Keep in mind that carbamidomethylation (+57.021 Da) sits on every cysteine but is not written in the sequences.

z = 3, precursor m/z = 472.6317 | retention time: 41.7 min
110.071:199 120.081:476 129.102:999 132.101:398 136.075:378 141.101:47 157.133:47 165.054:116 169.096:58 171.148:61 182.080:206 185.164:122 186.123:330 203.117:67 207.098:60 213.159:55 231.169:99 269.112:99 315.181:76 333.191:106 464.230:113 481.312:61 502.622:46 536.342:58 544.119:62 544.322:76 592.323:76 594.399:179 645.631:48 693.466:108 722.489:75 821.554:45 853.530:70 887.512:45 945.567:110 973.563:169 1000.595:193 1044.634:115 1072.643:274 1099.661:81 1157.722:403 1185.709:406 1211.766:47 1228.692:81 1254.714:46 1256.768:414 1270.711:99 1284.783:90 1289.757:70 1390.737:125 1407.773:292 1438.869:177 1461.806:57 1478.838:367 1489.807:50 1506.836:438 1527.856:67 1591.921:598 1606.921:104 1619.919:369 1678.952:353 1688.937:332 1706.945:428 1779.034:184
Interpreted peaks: [(132.101, "y1"), (231.169, "y2"), (186.123, "b2"), (333.191, "b3"), (464.230, "b4"), (592.323, "b5"), (973.563, "b9"), (1185.709, "b11"), (1284.783, "b12"), (213.159, "y2-H2O"), (169.096, "b2-NH3"), (315.181, "b3-H2O"), (945.567, "a9"), (1157.722, "a11"), (481.312, "int PGKVV"), (594.399, "int PGKVVL"), (120.081, "Imm-F")]
Suggested sequence: GKFMKPGKVVLVL, probability 99%
PTMs: none
Monoisotopic mass: 1414.8734 Da
Intensity explained: 28%
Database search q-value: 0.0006
Protein match: Large ribosomal subunit protein eL27 (Rpl27, P61358)
Stretches of unproven order: G1-K2, P6-V9, V10-L11

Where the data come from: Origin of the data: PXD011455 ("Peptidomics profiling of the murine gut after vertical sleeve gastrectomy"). Taxon: Mus musculus. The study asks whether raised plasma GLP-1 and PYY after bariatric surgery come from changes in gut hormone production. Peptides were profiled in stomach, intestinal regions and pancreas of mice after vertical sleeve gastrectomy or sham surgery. Recorded for this sample: extract: 80% acetonitrile supernatant, HLB solid phase extraction, reduced and alkylated peptides. The workflow contained no protease digestion step. Acquisition was done on Q Exactive.